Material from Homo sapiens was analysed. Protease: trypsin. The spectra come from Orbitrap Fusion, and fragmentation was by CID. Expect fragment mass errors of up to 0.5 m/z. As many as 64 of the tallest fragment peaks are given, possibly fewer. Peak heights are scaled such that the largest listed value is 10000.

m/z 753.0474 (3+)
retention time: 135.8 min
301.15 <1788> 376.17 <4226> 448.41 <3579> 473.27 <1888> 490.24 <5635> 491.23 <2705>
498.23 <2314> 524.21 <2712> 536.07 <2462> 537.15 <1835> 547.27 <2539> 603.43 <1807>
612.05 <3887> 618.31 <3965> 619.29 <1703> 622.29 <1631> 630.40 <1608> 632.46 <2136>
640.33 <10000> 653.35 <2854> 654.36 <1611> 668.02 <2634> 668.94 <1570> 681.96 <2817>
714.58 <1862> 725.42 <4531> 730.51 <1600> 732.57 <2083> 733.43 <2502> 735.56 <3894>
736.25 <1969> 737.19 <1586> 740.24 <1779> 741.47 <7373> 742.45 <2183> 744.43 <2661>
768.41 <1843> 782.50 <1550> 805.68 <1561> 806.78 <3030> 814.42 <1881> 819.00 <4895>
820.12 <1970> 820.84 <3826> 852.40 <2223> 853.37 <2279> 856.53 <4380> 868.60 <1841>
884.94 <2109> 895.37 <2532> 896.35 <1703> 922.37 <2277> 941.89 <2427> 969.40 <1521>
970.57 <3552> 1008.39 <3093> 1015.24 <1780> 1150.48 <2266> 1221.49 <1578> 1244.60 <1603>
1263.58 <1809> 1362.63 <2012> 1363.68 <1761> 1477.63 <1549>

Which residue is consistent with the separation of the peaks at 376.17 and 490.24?
The observed gap, 114.07, agrees with the residue mass of asparagine (N), 114.04.

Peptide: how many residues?
It contains 16 residues.

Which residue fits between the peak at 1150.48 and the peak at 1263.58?
That is a gap of 113.10, so it matches leucine or isoleucine (L/I) (residue mass 113.08).

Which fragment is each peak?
{"376.17": "y1", "448.41": "y5++", "473.27": "y2-NH3", "490.24": "y2", "612.05": "y8++", "618.31": "y3", "619.29": "y3 isotope", "630.40": "b5", "632.46": "b10++", "681.96": "b11++", "814.42": "y11++", "820.84": "b13++", "895.37": "y5", "896.35": "y5 isotope", "922.37": "b7", "941.89": "b15++", "1015.24": "y14++", "1150.48": "b9", "1263.58": "b10", "1362.63": "b11", "1363.68": "b11 isotope"}

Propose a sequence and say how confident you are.
EVWNTYELDLVNYQNK(+229.16)
ID confidence: near certain, 99%
Alternative assignments: nothing close

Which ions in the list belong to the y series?
y1, y2, y3, y5, y8, y11 and y14.

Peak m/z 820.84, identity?
You are looking at b13++ at m/z 820.84, which corresponds to the first 13 residues (EVWNTYELDLVNY), charge 2+.